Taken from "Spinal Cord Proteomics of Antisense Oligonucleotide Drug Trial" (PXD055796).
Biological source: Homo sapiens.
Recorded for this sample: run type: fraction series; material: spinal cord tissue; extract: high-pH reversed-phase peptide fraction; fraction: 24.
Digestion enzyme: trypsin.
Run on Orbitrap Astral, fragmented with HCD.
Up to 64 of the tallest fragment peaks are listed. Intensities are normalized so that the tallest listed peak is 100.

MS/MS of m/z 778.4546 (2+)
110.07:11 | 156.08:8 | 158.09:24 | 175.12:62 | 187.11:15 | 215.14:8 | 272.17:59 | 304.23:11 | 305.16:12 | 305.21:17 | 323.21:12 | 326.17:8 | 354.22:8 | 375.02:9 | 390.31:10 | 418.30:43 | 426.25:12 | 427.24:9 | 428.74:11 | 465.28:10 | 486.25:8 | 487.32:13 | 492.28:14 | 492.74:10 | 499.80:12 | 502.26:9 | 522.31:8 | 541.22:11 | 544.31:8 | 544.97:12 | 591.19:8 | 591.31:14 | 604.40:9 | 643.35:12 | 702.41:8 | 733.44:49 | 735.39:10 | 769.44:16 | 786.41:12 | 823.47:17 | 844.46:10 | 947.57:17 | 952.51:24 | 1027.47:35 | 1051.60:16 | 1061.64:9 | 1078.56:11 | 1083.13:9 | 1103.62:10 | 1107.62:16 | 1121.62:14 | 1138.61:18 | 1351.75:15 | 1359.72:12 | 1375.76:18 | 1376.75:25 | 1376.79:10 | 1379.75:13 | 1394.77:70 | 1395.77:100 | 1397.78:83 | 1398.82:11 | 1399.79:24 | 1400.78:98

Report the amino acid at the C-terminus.
R = arginine.

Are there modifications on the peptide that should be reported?
Yes, report a TMTpro tag on the N-terminus.

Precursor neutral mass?
From (m/z − 1.00728) × 2 we get 1554.895 Da.

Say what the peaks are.
158.09,y1-NH3
175.12,y1
305.16,y2-NH3
305.21,tag ion
390.31,a1
418.30,b1
487.32,b2-H2O
522.31,y4
604.40,b3
733.44,b4
769.44,precursor-H2O²⁺
823.47,y7
947.57,b6
952.51,y8
1051.60,y9
1103.62,b8-H2O
1121.62,b8
1138.61,y10

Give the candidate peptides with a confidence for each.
{"(+304.21)-LSVELTSSLFR": 0.99}

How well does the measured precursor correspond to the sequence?
Theoretical m/z = 778.4544, thus error = +0.3 ppm.